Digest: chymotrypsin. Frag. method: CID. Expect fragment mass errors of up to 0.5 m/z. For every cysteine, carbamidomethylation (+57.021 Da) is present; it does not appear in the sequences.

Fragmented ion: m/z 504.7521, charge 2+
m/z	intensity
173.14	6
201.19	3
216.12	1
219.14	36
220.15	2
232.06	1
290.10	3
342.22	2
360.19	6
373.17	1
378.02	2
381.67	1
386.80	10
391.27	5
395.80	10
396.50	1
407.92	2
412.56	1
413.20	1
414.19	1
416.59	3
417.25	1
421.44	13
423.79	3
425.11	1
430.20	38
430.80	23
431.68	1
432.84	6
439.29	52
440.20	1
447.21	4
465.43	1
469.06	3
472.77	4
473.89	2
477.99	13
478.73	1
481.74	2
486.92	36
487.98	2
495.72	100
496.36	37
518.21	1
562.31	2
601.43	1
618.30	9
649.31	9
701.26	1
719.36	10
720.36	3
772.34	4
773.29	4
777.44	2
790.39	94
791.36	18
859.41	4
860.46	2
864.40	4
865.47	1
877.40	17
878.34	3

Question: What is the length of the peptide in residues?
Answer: The peptide is 11 residues long.

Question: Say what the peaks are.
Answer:
- y(2), 219.14
- y(3), 290.10
- y(4), 391.27
- y(6), 562.31
- y(7), 649.31
- y(8), 777.44
- y(9), 864.40
- y(9)++, 432.84
- b(4), 360.19
- b(5), 447.21
- b(7), 618.30
- b(8), 719.36
- b(9), 790.39
- b(9)++, 395.80
- b(10), 877.40
- b(10)++, 439.29
- y(2)-H2O, 201.19
- b(9)-H2O, 772.34
- b(9)-NH3, 773.29
- b(9)-H2O++, 386.80
- b(10)-H2O, 859.41
- b(5)-NH3 or b(10)-H2O++, 430.20
- parent-H2O++, 495.72
- b(8) iso1, 720.36
- b(9) iso1, 791.36
- y(9) iso1, 865.47
- b(10) iso1, 878.34

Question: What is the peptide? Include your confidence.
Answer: SGSKSGNTASL
Confidence: almost certain

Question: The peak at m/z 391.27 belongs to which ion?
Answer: m/z 391.27 represents y(4), namely the last 4 residues (TASL), charge 1+.

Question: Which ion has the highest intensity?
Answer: The signal at m/z 495.72 corresponds to parent-H2O++, namely the whole peptide after loss of water.

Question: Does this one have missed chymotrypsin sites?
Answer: No site was missed.

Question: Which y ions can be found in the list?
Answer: y2, y3, y4, y6, y7, y8 and y9.